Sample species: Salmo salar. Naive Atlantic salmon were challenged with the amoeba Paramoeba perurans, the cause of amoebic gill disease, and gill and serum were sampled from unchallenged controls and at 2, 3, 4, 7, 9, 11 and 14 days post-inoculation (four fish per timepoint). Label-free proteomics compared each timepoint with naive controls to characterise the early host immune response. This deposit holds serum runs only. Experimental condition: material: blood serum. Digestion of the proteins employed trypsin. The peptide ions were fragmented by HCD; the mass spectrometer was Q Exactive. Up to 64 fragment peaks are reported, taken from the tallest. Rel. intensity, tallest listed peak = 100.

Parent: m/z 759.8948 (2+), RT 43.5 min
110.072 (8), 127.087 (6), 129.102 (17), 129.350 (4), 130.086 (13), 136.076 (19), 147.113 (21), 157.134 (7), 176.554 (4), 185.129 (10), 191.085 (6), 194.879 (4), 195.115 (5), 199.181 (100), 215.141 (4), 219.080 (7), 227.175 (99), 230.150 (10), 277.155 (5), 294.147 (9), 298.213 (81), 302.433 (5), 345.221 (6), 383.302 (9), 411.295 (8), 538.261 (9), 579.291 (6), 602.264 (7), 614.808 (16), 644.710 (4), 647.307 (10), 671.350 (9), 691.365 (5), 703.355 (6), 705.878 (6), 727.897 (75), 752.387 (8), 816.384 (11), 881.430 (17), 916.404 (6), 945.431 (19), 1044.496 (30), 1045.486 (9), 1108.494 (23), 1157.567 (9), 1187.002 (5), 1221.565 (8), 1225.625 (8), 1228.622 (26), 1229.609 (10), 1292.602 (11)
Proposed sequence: unidentified
Neutral mass: 1517.775 Da